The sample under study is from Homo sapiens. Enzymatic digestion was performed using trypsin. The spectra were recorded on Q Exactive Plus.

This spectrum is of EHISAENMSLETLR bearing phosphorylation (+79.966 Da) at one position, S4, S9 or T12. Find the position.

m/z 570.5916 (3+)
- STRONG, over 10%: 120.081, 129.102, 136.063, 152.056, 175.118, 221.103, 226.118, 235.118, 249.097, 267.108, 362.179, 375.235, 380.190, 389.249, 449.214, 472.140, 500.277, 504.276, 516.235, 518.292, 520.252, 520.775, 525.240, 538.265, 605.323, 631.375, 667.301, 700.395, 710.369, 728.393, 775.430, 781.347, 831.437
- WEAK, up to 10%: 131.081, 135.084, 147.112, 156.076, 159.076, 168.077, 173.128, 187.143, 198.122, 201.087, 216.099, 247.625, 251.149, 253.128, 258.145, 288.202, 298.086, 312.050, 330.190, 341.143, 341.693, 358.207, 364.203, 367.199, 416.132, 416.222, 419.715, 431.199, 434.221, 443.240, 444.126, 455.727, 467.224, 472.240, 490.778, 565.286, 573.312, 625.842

S9 fits y3 at 389.249, y4 at 518.292 and y5 at 631.375; the alternative, T12, fails to. b4 at 467.224, b6 at 667.301 and b7 at 781.347 can be explained by S9 but not by S4. The modified residue is S9: EHISAENMS[Phospho]LETLR.

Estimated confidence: near certain
Fragment annotation:
518.292  y4
249.097  b2-H2O
267.108  b2
389.249  y3
175.118  y1
700.395  y6-H3PO4
831.437  y7-H3PO4
631.375  y5
380.190  b3
781.347  b7
500.277  y4-H2O
449.214  b4-H2O
520.252  b5-H2O
538.265  b5
667.301  b6
362.179  b3-H2O
288.202  y2
131.081  int. SA-CO
159.076  int. SA
251.149  int. HI
467.224  b4
416.222  y7-H3PO4^2
201.087  int. AE